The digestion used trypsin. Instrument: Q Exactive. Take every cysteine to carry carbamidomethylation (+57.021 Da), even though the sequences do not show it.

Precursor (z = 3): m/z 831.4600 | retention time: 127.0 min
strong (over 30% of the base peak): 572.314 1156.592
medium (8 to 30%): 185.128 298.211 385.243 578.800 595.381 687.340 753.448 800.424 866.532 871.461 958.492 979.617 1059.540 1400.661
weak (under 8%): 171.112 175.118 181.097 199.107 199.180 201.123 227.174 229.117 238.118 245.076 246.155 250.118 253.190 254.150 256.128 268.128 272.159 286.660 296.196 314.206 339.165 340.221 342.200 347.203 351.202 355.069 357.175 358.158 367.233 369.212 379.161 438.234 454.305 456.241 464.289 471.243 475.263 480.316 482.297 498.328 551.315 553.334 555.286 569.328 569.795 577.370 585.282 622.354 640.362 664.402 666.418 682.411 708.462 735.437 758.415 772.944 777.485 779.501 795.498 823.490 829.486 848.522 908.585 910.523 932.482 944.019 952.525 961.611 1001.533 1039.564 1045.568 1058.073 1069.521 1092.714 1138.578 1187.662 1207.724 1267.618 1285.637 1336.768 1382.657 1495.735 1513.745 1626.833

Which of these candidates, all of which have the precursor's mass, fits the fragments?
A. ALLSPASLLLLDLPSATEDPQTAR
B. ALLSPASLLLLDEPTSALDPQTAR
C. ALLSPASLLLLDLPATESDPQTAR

Option B, ALLSPASLLLLDEPTSALDPQTAR. Tally of matched b and y ions: 22 for A, 28 for B and 22 for C.

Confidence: very strong
Ions assigned: y_1 (175.118), y_2 (246.155), y_3 (347.203), y_4 (475.263), y_5 (572.314), y_5(2+) (286.660), y_6 (687.340), y_7 (800.424), y_8 (871.461), y_9 (958.492), y_10 (1059.540), y_11 (1156.592), y_11(2+) (578.800), y_12 (1285.637), y_13 (1400.661), y_14 (1513.745), y_15 (1626.833), b_2 (185.128), b_3 (298.211), b_4 (385.243), b_5 (482.297), b_6 (553.334), b_7 (640.362), b_8 (753.448), b_9 (866.532), b_10 (979.617), b_12 (1207.724), b_13 (1336.768), y_5-NH3 (555.286), y_11-H2O (1138.578), y_11-H2O(2+) (569.795), y_12-H2O (1267.618), y_13-H2O (1382.657), y_14-H2O (1495.735), b_4-H2O (367.233), b_5-H2O (464.289), b_7-H2O (622.354), b_8-H2O (735.437), b_9-H2O (848.522), b_10-H2O (961.611), int. PT-CO (171.112), int. PT-H2O (181.097), int. PT (199.107), int. LL-CO (199.180), int. LS (201.123), int. LL (227.174), int. LD (229.117), int. SPA-H2O (238.118), int. DE (245.076), int. ASL-H2O (254.150), int. SPA (256.128), int. ASL (272.159), int. LLS-H2O (296.196), int. LLS (314.206), int. LLD (342.200), int. PTSA (357.175), int. LDE (358.158), int. LSPA (369.212), int. LLDE (471.243), int. PTSALD (585.282), int. PASLLL (595.381)